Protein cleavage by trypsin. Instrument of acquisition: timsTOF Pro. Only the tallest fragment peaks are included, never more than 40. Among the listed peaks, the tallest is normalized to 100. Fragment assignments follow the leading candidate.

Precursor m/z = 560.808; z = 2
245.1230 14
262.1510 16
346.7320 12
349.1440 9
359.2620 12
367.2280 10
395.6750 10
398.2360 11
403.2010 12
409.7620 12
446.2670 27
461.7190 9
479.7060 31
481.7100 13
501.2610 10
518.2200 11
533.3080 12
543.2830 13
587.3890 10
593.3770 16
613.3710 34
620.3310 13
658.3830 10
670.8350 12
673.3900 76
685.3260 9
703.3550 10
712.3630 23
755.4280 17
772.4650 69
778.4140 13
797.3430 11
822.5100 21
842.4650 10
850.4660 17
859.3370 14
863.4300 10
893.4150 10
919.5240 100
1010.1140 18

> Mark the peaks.
262.1510 = y2 | 446.2670 = y4 | 673.3900 = y6 | 772.4650 = y7 | 919.5240 = y8 | 349.1440 = b3 | 245.1230 = y2-NH3 | 755.4280 = y7-NH3 | 543.2830 = b5-H2O | 398.2360 = int VLNA

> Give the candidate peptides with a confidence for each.
SNFVLNAISR (confidence 0.99)

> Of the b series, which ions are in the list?
b3.

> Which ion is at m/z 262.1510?
The peak at m/z 262.1510 is assigned to y2, which represents the last 2 residues (SR), charge 1+.